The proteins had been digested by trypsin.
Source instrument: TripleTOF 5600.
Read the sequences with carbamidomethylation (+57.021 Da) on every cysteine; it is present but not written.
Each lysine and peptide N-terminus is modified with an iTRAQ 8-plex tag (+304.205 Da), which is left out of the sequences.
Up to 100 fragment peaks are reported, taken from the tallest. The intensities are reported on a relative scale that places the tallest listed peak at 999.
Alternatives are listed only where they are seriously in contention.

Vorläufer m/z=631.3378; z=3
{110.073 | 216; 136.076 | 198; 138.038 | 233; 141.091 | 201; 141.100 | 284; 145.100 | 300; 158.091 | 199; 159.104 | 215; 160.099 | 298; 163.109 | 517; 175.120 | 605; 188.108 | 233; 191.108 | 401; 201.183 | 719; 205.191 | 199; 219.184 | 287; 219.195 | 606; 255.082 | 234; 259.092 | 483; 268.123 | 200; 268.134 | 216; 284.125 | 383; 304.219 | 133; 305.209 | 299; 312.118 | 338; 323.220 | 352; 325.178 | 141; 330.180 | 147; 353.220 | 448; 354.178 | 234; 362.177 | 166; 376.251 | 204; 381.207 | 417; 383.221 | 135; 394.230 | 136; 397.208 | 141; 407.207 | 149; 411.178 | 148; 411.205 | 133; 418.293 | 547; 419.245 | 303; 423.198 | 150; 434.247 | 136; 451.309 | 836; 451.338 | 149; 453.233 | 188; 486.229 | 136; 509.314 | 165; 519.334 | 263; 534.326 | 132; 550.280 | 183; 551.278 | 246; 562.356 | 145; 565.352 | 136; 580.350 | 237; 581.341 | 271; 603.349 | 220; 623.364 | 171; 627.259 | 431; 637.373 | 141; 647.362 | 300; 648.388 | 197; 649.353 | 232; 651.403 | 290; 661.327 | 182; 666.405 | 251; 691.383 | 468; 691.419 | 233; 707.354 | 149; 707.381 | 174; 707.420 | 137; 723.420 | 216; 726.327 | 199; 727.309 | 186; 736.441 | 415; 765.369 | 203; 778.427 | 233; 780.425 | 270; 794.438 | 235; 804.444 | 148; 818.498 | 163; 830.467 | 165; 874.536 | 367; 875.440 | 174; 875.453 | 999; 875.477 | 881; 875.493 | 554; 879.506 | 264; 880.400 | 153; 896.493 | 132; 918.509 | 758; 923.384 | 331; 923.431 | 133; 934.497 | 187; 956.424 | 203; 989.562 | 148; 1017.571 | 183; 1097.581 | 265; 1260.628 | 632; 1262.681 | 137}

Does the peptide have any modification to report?
No, none.

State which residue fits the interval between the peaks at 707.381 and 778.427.
That is a gap of 71.046, so it matches alanine (A) (residue mass 71.037).

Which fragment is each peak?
{"175.12": "y1", "707.38": "y6", "778.43": "y7", "875.48": "y8", "418.29": "b1", "519.33": "b2", "691.38": "b4", "918.51": "b6", "1017.57": "b7", "158.09": "y1-17", "381.21": "y7-17^2", "305.21": "intact tag"}

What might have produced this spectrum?
LTGDLNVPAGQVTFR (prob. 99%)

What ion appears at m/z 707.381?
The annotation at m/z 707.381 is y6, which stands for the last 6 residues (GQVTFR), charge 1+.

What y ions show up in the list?
y1, y6, y7 and y8.

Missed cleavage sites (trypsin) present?
None were missed.

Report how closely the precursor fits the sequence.
A theoretical m/z of 631.3563 puts the error at -29.3 ppm.